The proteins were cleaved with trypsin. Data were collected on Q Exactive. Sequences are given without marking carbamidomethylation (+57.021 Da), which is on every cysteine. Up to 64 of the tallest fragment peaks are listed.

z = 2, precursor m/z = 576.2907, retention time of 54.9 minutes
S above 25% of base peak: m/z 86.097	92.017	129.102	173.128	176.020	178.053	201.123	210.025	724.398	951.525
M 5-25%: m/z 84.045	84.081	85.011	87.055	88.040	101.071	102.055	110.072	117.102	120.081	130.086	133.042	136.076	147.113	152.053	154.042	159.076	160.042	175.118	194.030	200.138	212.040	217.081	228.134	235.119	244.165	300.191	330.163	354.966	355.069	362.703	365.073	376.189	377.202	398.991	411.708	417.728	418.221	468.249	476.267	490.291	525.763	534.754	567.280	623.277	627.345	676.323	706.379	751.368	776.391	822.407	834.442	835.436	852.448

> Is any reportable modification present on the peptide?
Modifications to report: none.

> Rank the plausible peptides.
TDLAKDEFGR
Confidence: 0.99

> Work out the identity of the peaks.
86.097 is Imm-L/I; 822.407 is y7; 84.081 is Imm-K-NH3; 623.277 is y5; 751.368 is y6; 217.081 is b2; 468.249 is y8++; 330.163 is b3; 102.055 is Imm-E; 84.045 is Imm-E-H2O; 411.708 is y7++; 567.280 is p-H2O++; 88.040 is Imm-D; 175.118 is y1; 120.081 is Imm-F; 525.763 is y9++; 376.189 is y6++
Apparently also in the isolation window: SIVQPHLTEK, charge 2, m/z 576.32; its peaks: 147.113 is y1; 201.123 is b2; 300.191 is b3; 377.202 is y3; 627.345 is y5; 724.398 is y6; 951.525 is y8